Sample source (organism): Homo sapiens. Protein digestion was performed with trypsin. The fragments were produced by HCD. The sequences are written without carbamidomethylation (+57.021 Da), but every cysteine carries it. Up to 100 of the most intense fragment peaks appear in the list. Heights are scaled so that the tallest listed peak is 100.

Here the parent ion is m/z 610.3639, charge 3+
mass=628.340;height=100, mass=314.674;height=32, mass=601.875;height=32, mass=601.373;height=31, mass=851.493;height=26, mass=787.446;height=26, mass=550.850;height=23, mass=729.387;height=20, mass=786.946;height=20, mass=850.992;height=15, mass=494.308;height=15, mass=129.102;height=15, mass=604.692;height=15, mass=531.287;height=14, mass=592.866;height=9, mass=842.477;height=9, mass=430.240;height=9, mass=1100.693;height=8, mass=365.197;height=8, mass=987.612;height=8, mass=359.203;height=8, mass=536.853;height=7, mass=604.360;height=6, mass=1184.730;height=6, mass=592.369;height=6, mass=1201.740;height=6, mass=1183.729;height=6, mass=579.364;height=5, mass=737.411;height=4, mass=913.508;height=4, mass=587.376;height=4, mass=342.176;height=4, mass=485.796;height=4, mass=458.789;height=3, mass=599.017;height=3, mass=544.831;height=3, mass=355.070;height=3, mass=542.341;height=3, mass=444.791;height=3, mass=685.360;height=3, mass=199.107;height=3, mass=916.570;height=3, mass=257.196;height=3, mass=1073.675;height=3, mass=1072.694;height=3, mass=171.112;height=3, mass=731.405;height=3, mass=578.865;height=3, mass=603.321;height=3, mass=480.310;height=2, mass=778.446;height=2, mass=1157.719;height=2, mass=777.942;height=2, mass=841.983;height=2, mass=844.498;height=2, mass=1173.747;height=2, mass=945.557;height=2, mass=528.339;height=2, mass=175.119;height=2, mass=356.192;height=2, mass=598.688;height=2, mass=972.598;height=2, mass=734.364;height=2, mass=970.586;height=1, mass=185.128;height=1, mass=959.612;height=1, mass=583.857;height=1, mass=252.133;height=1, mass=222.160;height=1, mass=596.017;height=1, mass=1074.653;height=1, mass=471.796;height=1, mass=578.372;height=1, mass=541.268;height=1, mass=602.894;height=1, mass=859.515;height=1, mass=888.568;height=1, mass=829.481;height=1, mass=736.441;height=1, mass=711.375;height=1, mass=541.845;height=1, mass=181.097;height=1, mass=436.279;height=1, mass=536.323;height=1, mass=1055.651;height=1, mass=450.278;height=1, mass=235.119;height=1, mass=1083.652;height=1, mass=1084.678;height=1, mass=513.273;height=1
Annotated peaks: 175.119 -> y1 +R | 359.203 -> y3 +PS | 430.240 -> y4 +A | 531.287 -> y5 +T | 628.340 -> y6 +P | 314.674 -> y6 2+ | 729.387 -> y7 +T | 365.197 -> y7 2+ | 842.477 -> y8 +L | 913.508 -> y9 +A | 737.411 -> y14 2+ | 786.946 -> y15 2+ +V | 850.992 -> y16 2+ +K | 257.196 -> b2 +KK | 129.102 -> b2 2+ | 916.570 -> b8 | 458.789 -> b8 2+ | 987.612 -> b9 +A | 494.308 -> b9 2+ | 1100.693 -> b10 +L | 550.850 -> b10 2+ | 1201.740 -> b11 +T | 601.373 -> b11 2+ | 342.176 -> y3-NH3 | 513.273 -> y5-H2O | 711.375 -> y7-H2O | 356.192 -> y7-H2O 2+ | 777.942 -> y15-H2O 2+ | 841.983 -> y16-H2O 2+ | 450.278 -> b8-NH3 2+ | 970.586 -> b9-NH3 | 485.796 -> b9-NH3 2+ | 541.845 -> b10-H2O 2+ | 542.341 -> b10-NH3 2+ | 1183.729 -> b11-H2O | 592.369 -> b11-H2O 2+ | 959.612 -> a9 | 1072.694 -> a10 | 1173.747 -> a11 | 604.360 -> p-H2O 3+ | 604.692 -> p-NH3 3+ | 171.112 -> internal VA | 181.097 -> internal TP-H2O | 185.128 -> internal AL | 199.107 -> internal TP | 601.875 -> b11 2+ iso1 | 778.446 -> y15-H2O 2+ iso1 | 787.446 -> y15 2+ iso1 | 851.493 -> y16 2+ iso1 | 1184.730 -> b11-H2O iso1
Likeliest peptide: KKVFRASVALTPTAPSR
Estimated confidence: 99%
PTMs: none
Mass error: +0.9 ppm
Measured neutral mass: 1828.070 Da